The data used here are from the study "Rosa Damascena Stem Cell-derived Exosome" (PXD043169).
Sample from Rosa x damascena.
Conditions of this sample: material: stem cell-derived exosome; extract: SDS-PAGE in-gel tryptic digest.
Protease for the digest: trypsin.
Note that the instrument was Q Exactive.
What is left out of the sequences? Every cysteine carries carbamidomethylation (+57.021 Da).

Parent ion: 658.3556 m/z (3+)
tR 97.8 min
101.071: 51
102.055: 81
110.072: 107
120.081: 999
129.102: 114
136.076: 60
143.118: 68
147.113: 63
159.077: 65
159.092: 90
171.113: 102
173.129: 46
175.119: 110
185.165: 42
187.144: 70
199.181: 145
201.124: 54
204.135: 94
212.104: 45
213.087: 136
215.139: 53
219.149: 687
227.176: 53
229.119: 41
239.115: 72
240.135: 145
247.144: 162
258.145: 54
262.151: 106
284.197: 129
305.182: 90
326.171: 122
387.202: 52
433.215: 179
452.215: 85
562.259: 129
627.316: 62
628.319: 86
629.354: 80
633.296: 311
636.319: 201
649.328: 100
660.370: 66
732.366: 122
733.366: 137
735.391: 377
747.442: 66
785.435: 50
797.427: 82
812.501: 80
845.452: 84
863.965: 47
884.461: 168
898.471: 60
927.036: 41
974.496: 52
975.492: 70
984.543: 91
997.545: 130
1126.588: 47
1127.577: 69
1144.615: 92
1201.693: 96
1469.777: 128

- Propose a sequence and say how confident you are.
  FVGTVPDLFLSHNQLTGK [99%]

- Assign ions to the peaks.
  120.08: immonium F
219.15: a(2)
735.39: y(13)^2
884.46: y(8)
247.14: b(2)
240.14: internal VGT-H2O
213.09: internal PD
997.55: y(9)
1469.78: y(13)
326.17: internal PDL
129.10: y(1)-H2O
110.07: immonium H
204.14: y(2)
1144.62: y(10)
305.18: y(3)
797.43: y(7)
629.35: y(11)^2
187.14: internal LT-CO
1127.58: y(10)-NH3
660.37: y(6)
159.08: internal GT
147.11: y(1)
201.12: y(4)-NH3^2
258.15: internal VGT
215.14: internal LT
387.20: b(4)-H2O
101.07: immonium Q
863.97: y(16)^2
229.12: internal DL
Probably co-isolated: AVILQGSNDVELVAEGNSR, 3+, precursor 657.68. Ions: b(2) 171.11, y(1) 175.12, y(2) 262.15, b(3) 284.20, y(4) 433.22, y(5) 562.26, y(6) 633.30, y(7) 732.37, y(8) 845.45, b(9) 898.47, y(9) 974.50